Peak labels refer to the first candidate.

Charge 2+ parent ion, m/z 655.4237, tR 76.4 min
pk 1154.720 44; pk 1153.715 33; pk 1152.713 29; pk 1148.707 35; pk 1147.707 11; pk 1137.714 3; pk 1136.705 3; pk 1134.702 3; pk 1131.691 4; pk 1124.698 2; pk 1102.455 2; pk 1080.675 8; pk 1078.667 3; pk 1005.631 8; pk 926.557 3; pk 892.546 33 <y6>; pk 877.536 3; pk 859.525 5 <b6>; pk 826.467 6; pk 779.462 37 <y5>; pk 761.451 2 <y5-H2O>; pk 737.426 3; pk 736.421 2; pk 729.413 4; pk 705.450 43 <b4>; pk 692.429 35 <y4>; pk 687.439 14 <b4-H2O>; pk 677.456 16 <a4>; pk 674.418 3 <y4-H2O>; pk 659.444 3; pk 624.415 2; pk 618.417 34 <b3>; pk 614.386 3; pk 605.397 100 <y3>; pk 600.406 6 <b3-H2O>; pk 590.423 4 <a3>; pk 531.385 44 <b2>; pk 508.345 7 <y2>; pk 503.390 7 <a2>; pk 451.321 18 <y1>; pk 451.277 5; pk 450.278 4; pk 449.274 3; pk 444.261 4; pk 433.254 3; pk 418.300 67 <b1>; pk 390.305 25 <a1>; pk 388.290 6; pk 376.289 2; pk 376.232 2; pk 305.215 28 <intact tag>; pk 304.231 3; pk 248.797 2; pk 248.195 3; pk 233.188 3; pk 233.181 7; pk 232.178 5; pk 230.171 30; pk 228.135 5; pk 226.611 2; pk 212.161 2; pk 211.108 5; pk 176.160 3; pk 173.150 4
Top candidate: (tmtpro)-LLSSPGK(tmtpro)
Assignment confidence: 99%
Other candidates: n/a
Elemental formula: C47[13C]14H106N10[15N]4O16; Explained intensity: 62%; Cleavages seen: 6 of 6; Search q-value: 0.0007; Protein match: Electroneutral sodium bicarbonate exchanger 1 (Slc4a8, Q8JZR6); Organism: Mus musculus; Observed mass: 1308.833 Da; Residues the ladder does not order: none

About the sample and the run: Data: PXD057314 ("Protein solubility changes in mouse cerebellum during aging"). Sample from Mus musculus. Conditions of this sample: run type: fraction series; material: cerebellum; fraction: 30. The digestion used trypsin. Instrument = Orbitrap Exploris 480; fragmentation = HCD.